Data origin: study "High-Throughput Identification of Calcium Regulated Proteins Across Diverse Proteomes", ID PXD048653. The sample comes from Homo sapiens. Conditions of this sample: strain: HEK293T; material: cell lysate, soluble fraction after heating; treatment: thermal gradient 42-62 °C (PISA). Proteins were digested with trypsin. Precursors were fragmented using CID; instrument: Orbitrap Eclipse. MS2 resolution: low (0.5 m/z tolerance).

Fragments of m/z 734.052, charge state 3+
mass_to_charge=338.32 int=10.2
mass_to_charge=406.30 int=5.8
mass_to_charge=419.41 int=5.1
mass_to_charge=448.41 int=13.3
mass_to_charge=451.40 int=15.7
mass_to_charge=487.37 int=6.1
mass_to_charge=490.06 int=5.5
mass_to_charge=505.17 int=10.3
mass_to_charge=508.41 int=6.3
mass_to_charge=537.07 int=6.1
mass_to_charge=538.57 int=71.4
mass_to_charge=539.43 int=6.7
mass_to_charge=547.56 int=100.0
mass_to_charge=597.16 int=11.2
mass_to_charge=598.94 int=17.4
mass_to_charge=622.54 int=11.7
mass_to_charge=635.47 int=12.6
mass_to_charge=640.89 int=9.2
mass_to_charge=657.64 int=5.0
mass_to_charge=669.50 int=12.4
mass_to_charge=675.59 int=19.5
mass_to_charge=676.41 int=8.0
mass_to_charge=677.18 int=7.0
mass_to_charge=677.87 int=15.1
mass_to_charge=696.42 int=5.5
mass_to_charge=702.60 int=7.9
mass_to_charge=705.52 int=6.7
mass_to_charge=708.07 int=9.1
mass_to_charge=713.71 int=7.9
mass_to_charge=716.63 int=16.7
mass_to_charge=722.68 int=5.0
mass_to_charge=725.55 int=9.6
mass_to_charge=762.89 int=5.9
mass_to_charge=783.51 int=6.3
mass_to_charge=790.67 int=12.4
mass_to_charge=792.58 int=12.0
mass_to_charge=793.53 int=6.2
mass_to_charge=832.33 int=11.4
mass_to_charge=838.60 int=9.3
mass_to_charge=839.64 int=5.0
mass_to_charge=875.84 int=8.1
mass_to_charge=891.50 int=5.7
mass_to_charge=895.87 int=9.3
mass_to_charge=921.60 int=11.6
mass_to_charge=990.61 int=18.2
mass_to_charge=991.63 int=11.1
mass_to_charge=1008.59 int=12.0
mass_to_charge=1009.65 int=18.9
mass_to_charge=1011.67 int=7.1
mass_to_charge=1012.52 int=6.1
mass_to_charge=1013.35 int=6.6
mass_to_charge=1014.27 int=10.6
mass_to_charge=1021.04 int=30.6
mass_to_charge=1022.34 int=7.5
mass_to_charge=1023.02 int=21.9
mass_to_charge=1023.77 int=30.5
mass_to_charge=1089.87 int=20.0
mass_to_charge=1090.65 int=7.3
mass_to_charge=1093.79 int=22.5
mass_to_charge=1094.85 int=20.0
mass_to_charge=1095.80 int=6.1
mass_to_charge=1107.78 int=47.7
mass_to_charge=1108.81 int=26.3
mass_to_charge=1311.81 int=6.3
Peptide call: [TMTpro]-TVGDDESVPTGYHSK[TMTpro]
Est. probability: 99%
Modified residues: a TMTpro tag on the N-terminus and a TMTpro tag on K15
Chemical formula: C83[13C]14H152N20[15N]4O33
Explained intensity: 54%
Cleavages seen: 10 of 14
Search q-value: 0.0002
From protein: X-linked retinitis pigmentosa GTPase regulator (RPGR, Q92834)
Protein positions: 870-884
Taxon: Homo sapiens
Identified fragments: y3^2 (338.32), b1 (406.30), y5^2 (448.41), y1 (451.40), b7^2 (505.17), y2 (538.57), y2+i (539.43), y7^2 (547.56), y8^2 (597.16), y3-18 (657.64), y3 (675.59), y3+i (676.41), b5 (792.58), b5+i (793.53), b13^2 (832.33), y4 (838.60), y4+i (839.64), b14^2 (875.84), y5 (895.87), b6 (921.60), b7-18 (990.61), b7-18+i (991.63), b7 (1008.59), y7 (1093.79), b8 (1107.78), b8+i (1108.81)